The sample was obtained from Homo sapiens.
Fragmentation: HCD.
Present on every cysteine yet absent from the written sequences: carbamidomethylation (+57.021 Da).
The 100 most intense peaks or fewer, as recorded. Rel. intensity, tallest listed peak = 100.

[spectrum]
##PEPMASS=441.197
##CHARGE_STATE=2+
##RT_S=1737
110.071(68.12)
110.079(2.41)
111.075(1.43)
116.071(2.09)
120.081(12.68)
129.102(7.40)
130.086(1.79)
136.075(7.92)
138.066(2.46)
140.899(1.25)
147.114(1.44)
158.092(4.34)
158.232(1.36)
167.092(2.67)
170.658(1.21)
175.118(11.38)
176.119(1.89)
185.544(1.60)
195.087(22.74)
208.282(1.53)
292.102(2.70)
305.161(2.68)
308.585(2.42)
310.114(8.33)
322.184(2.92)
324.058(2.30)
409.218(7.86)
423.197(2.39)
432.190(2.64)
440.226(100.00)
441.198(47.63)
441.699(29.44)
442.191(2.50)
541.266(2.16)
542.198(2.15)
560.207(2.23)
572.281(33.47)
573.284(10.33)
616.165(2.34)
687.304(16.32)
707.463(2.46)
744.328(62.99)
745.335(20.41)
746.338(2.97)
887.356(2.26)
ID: HGDYSFR, 99%
PTMs: none
Backbone bonds with an ion: 6 of 6
Taxon: Homo sapiens
Neutral mass: 880.379 Da
Order not shown by the fragments: none
Peak labels:
110.071,Imm-H
744.328,y(6)
441.198,prec++
572.281,y(4)
441.699,prec++ iso1
195.087,b(2)
745.335,y(6) iso1
687.304,y(5)
120.081,Imm-F
175.118,y(1)
573.284,y(4) iso1
310.114,b(3)
136.075,Imm-Y
409.218,y(3)
158.092,y(1)-NH3
746.338,y(6) iso2
322.184,y(2)
292.102,b(3)-H2O
305.161,y(2)-NH3
167.092,a(2)
432.190,prec-H2O++
560.207,b(5)
542.198,b(5)-H2O
176.119,y(1) iso1
111.075,Imm-H iso1